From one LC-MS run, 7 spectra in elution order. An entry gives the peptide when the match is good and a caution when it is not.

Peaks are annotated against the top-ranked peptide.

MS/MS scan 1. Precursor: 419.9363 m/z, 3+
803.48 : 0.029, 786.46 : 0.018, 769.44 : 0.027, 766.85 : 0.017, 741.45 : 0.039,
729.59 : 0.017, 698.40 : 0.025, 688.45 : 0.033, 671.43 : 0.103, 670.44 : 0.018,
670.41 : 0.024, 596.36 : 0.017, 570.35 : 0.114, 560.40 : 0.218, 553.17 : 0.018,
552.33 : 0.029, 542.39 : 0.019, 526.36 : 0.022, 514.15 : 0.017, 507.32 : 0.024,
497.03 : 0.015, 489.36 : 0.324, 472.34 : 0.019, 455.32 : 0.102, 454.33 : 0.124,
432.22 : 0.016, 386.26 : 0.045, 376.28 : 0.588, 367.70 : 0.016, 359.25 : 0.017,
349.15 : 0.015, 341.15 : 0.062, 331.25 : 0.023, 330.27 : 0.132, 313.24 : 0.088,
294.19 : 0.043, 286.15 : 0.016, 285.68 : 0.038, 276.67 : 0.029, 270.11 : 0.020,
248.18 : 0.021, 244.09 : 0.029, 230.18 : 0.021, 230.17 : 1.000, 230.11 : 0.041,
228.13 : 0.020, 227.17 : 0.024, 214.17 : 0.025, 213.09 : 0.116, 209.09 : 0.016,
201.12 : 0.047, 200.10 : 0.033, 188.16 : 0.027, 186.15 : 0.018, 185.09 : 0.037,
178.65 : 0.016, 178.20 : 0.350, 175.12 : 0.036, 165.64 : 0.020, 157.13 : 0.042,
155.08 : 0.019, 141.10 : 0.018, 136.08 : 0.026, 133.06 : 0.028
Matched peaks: 230.17 tag ion, 376.28 y1, 489.36 y2, 560.40 y3, 330.27 a1, 213.09 int PD, 570.35 b3, 671.43 y4-NH3, 455.32 b2, 341.15 int PDQ, 741.45 a5, 285.68 b3²⁺, 185.09 int PD-CO, 688.45 y4, 200.10 int QA, 803.48 y5, 276.67 b3-H2O²⁺, 244.09 int DQ, 552.33 b3-H2O, 769.44 b5, 698.40 b4, 670.41 a4, 542.39 y3-H2O, 786.46 y5-NH3, 670.44 y4-H2O, 359.25 y1-NH3
Proposed peptide: K(tmt)PDQAIK(tmt)
Match probability: 0.80
Precursor neutral mass: 1256.787 Da

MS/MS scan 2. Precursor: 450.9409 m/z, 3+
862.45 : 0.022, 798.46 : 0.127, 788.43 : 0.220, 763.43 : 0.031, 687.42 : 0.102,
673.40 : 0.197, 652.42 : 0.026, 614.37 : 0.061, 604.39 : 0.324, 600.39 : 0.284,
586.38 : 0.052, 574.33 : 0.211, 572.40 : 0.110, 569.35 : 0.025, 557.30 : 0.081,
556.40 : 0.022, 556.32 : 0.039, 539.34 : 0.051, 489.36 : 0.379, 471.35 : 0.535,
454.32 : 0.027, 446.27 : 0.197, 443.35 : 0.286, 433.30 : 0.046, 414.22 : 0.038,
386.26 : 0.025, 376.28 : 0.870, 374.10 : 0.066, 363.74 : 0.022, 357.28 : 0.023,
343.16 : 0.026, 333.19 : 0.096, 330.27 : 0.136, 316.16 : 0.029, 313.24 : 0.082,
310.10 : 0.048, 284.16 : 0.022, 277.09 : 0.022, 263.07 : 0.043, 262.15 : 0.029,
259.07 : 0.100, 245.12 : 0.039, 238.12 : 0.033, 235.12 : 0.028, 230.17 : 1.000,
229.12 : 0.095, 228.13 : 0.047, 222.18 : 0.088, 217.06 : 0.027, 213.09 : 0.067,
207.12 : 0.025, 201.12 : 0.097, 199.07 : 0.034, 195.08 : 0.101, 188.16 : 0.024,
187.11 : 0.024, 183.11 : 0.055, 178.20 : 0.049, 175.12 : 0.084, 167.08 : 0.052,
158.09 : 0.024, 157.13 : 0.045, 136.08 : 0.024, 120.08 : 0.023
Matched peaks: 230.17 tag ion, 376.28 y1, 471.35 b2, 489.36 y2, 604.39 y3, 443.35 a2, 600.39 b3, 330.27 a1, 798.46 b5-CH4SO, 572.40 a3, 687.42 y4-CH4SO, 259.07 int EM(ox)-H2O, 201.12 int DL-CO, 229.12 int DL, 586.38 y3-H2O, 263.07 int M(ox)D, 454.32 b2-NH3, 862.45 b5, 277.09 int EM(ox)
Proposed peptide: K(tmt)LEM(ox)DLK(tmt)
Match probability: 0.70
Precursor neutral mass: 1349.801 Da

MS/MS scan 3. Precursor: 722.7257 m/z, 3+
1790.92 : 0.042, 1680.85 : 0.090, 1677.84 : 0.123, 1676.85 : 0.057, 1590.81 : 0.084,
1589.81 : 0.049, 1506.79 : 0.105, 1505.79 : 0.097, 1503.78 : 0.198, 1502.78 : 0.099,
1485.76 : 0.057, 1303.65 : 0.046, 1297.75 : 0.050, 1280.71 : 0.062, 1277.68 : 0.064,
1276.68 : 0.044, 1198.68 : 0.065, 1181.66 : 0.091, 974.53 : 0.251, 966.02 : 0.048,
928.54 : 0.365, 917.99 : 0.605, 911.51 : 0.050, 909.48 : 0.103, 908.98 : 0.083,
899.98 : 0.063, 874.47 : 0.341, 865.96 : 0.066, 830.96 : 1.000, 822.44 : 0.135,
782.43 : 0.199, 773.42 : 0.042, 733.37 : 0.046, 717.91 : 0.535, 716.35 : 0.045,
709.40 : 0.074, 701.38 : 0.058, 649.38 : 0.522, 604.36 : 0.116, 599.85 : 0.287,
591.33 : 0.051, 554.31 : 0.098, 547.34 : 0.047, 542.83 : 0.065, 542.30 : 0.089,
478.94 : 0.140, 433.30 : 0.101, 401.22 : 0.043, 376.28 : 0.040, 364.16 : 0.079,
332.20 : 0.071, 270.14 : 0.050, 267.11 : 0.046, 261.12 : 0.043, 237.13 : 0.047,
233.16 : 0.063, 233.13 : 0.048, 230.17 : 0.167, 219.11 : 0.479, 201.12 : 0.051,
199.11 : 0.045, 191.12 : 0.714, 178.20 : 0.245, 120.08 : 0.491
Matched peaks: 830.96 y13²⁺, 191.12 a2, 917.99 y15²⁺, 717.91 y11²⁺, 649.38 y10²⁺, 120.08 imm(F), 219.11 b2, 928.54 y7, 874.47 y14²⁺, 599.85 y9²⁺, 974.53 y16²⁺, 782.43 y12²⁺, 230.17 tag ion, 822.44 y13-NH3²⁺, 604.36 y4, 909.48 y15-NH3²⁺, 433.30 y2, 1181.66 y9-NH3, 908.98 y15-H2O²⁺, 364.16 int PEH, 709.40 y11-NH3²⁺, 332.20 b3, 865.96 y14-NH3²⁺, 542.83 y8²⁺, 1198.68 y9, 701.38 y5-NH3, 201.12 int LS, 591.33 y9-NH3²⁺, 911.51 y7-NH3, 1297.75 y10, 966.02 y16-NH3²⁺, 547.34 y3, 237.13 int HV, 267.11 int EH, 733.37 int PEHVNR, 401.22 b4-H2O, 773.42 y12-H2O²⁺, 376.28 y1
Proposed peptide: AFLSSPEHVNRPINGNGK(tmt)
Match probability: 0.99
PTMs: a TMT 6/10/11-plex tag on K18 | Cleavages seen: 14 of 17 | Precursor neutral mass: 2165.155 Da

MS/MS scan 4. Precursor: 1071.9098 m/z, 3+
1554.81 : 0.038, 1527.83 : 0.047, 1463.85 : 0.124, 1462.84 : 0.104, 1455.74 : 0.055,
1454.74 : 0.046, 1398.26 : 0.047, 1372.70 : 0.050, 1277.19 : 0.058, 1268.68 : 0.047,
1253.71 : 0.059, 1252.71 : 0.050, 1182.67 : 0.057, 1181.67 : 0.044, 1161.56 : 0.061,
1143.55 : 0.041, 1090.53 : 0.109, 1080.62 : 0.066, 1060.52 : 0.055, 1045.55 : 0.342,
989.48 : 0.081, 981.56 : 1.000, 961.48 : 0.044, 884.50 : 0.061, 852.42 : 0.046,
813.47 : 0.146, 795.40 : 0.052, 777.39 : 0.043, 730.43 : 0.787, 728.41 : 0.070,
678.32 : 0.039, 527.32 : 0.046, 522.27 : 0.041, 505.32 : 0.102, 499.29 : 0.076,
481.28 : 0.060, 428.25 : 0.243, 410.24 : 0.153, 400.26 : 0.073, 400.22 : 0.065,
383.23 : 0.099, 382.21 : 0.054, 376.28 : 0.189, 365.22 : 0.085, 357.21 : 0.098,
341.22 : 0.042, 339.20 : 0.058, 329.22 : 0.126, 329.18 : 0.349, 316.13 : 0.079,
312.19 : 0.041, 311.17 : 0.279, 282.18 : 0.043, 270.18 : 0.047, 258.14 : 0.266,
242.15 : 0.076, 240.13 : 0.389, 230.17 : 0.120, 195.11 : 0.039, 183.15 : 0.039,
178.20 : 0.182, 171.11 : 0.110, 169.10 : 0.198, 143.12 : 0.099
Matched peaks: 981.56 y7-CH4SO, 730.43 y4, 240.13 b3-H2O, 329.18 int SAVA, 1045.55 y7, 258.14 b3, 428.25 b5, 169.10 b2-H2O, 376.28 y1, 410.24 b5-H2O, 813.47 y5-CH4SO, 329.22 a4, 1463.85 y12-CH4SO 13C, 230.17 tag ion, 1462.84 y12-CH4SO, 505.32 y2, 383.23 int TPIA, 357.21 b4, 316.13 int PAM(ox), 242.15 int AVA, 400.26 a5, 1080.62 y8-CH4SO, 884.50 y6-CH4SO, 1253.71 y10-CH4SO 13C, 339.20 b4-H2O, 1182.67 y9-CH4SO 13C, 1252.71 y10-CH4SO, 270.18 int VAV, 527.32 b6, 1181.67 y9-CH4SO, 282.18 int PIA, 341.22 int AVAV, 312.19 int TPI, 522.27 int PTSVH
Proposed peptide: VSAVAVAPTSVHSSVGHTPIATVPAM(ox)PQEK(tmt)
Match probability: 0.85
PTMs: oxidation on M26 and a TMT 6/10/11-plex tag on K30 | Cleavages seen: 8 of 29 | Protein: Ribosome-binding protein 1 (Rrbp1, Q99PL5) | Position in protein: 102-131 | Precursor neutral mass: 3212.708 Da

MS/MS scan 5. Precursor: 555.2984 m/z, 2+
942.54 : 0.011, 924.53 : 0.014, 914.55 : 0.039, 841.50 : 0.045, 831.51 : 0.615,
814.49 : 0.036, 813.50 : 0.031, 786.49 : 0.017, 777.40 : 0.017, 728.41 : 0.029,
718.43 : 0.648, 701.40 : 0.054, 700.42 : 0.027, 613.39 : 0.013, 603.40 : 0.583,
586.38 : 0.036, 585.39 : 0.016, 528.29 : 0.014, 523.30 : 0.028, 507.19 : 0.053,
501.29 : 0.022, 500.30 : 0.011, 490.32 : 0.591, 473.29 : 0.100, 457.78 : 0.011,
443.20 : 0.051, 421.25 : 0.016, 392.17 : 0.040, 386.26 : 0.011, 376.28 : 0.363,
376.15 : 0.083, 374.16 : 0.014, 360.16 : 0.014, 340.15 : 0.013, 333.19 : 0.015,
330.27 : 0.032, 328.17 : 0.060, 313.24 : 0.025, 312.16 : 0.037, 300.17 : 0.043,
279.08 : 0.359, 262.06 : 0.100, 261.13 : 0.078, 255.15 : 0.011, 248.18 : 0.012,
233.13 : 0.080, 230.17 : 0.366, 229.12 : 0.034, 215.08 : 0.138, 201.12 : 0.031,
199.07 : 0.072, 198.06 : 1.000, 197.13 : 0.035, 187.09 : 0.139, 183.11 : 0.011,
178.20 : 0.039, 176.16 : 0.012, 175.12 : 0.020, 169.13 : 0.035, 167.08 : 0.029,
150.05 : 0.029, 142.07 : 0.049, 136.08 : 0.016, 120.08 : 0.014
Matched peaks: 718.43 y4, 831.51 y5, 490.32 y2, 603.40 y3, 230.17 tag ion, 376.28 y1, 279.08 b2, 215.08 b2-CH4SO, 473.29 y2-NH3, 376.15 int M(ox)LD, 233.13 int M(ox)L-CO, 261.13 int M(ox)L, 328.17 b3-CH4SO, 701.40 y4-NH3, 507.19 b4, 443.20 b4-CH4SO, 392.17 b3, 914.55 y6-CH4SO, 814.49 y5-NH3, 586.38 y3-NH3, 229.12 int LD, 201.12 int LD-CO, 813.50 y5-H2O, 523.30 p-CH4SO²⁺, 700.42 y4-H2O, 585.39 y3-H2O, 374.16 b3-H2O
Proposed peptide: MM(ox)LDLNK(tmt)
Match probability: 0.65
Not ruled out: M(ox)MLDLNK(tmt) [0.35]
Too few site-determining ions to place the modification firmly.
Protein: Trifunctional enzyme subunit beta, mitochondrial (Hadhb, Q99JY0) | Position in protein: 183-189 | Precursor neutral mass: 1108.582 Da

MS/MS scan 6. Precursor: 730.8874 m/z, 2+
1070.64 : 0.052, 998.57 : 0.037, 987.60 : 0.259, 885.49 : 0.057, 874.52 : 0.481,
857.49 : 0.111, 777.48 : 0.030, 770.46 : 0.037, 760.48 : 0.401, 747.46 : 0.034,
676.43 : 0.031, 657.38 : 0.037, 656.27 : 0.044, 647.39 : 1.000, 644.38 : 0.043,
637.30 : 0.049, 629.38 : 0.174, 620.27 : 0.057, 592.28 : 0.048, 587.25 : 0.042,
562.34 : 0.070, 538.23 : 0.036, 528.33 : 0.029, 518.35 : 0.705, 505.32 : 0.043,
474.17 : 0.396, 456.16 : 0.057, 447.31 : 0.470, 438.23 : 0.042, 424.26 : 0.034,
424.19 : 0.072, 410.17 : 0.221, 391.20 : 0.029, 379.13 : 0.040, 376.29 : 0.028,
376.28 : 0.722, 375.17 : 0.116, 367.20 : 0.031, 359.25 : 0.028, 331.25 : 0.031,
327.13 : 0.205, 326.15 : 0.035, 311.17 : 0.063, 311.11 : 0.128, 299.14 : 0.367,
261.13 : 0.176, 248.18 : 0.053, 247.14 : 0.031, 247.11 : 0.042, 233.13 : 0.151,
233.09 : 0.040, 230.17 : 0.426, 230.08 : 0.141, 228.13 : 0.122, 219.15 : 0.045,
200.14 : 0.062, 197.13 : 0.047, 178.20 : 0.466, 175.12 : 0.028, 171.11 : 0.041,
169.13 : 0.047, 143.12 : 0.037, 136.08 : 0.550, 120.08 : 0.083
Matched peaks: 647.39 y4, 376.28 y1, 518.35 y3, 136.08 imm(Y), 874.52 y6, 447.31 y2, 230.17 tag ion, 760.48 y5, 474.17 b3, 299.14 a2, 987.60 y7, 410.17 b3-CH4SO, 327.13 b2, 261.13 int M(ox)L, 629.38 y4-H2O, 233.13 int M(ox)L-CO, 311.11 int YM(ox), 228.13 int LN, 375.17 int M(ox)LN, 857.49 y6-NH3, 424.19 int YM(ox)L, 200.14 int LN-CO, 456.16 b3-H2O, 1070.64 y8-CH4SO, 637.30 b5-CH4SO, 587.25 b4, 538.23 int YM(ox)LN, 359.25 y1-NH3
Proposed peptide: YYM(ox)LNIEAAK(tmt)
Match probability: 0.99
PTMs: oxidation on M3 and a TMT 6/10/11-plex tag on K10 | Cleavages seen: 8 of 9 | Protein: Sorting nexin-5 (Snx5, Q9D8U8) | Position in protein: 297-306 | Precursor neutral mass: 1459.760 Da

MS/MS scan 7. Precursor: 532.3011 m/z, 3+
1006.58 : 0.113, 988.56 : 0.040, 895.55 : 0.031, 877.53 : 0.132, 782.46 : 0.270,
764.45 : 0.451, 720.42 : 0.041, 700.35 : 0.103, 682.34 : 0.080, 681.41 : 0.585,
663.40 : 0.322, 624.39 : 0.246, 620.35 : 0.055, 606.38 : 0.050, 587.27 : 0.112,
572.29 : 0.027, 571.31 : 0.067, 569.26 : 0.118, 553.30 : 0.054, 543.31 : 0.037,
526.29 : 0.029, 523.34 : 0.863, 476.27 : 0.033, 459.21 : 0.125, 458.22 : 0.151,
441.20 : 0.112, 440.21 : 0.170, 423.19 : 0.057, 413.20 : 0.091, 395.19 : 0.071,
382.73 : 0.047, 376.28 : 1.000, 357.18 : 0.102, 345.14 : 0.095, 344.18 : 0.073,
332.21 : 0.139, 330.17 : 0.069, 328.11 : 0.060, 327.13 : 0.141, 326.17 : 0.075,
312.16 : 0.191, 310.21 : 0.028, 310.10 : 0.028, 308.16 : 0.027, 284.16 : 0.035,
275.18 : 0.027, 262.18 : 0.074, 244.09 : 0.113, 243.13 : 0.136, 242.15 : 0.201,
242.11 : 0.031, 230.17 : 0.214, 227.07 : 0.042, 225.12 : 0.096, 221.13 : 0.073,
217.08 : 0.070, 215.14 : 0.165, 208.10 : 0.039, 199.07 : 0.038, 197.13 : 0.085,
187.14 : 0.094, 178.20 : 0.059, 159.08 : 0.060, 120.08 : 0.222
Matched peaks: 376.28 y1, 523.34 y2, 681.41 y4, 764.45 y5-H2O, 663.40 y4-H2O, 782.46 y5, 624.39 y3, 120.08 imm(F), 230.17 tag ion, 242.15 b2, 312.16 int DTI-H2O, 440.21 b4-H2O, 215.14 int TI, 458.22 b4, 327.13 int QDT-H2O, 332.21 y4-H2O²⁺, 243.13 int IE, 877.53 y6-H2O, 459.21 int DTIE, 1006.58 y7-H2O, 244.09 int QD, 441.20 b4-NH3, 700.35 b6, 357.18 b3, 225.12 b2-NH3, 345.14 int QDT, 187.14 int TI-CO, 197.13 int TI-H2O, 682.34 b6-H2O, 326.17 int TIE-H2O, 262.18 y2²⁺, 344.18 int TIE, 217.08 int DT, 330.17 int DTI, 571.31 b5, 159.08 int TG, 553.30 b5-H2O, 606.38 y3-H2O, 382.73 y5-H2O²⁺, 199.07 int DT-H2O, 543.31 a5, 895.55 y6
Proposed peptide: IQDTIEITGTFK(tmt)
Match probability: 0.99
PTMs: a TMT 6/10/11-plex tag on K12 | Cleavages seen: 10 of 11 | Protein: Long-chain fatty acid transport protein 2 (Slc27a2, O35488) | Position in protein: 561-572 | Precursor neutral mass: 1593.881 Da

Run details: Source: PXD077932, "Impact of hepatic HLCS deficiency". The material is from Mus musculus. Sample conditions: run type: fraction series; material: liver; genotype: Hlcs floxed; time: 24 h fasted; tmt mix: eGFP-injected control and iCre-injected Hlcs liver knockout; fraction: 14. The protease here was trypsin. Setup: Orbitrap Fusion Lumos, HCD.